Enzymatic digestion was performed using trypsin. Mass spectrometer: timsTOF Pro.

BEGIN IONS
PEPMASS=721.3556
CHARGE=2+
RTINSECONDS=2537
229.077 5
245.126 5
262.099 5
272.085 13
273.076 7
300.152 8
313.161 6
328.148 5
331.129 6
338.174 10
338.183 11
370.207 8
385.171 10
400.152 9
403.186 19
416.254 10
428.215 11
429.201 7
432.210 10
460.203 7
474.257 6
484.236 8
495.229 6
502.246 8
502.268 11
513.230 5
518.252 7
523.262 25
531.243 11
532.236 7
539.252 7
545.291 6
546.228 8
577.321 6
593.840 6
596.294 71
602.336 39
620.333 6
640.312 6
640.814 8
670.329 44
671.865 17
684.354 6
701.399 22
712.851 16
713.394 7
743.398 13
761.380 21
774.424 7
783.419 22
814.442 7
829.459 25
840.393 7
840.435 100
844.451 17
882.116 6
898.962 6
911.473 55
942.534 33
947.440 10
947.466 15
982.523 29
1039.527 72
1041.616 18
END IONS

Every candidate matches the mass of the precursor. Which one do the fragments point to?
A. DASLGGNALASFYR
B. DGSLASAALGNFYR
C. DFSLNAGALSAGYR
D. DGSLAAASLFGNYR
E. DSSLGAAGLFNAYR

DSSLGAAGLFNAYR, choice E.

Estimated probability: 99%
Fragment assignments: {"262.10": "a3", "272.09": "b3-18", "338.18": "y2", "385.17": "b4-18", "403.19": "b4", "432.21": "a5", "460.20": "b5", "513.23": "b6-18", "523.26": "y4", "531.24": "b6", "620.33": "y12^2", "670.33": "y5", "712.85": "prec-17^2", "783.42": "y6", "840.44": "y7", "911.47": "y8", "982.52": "y9", "1039.53": "y10"}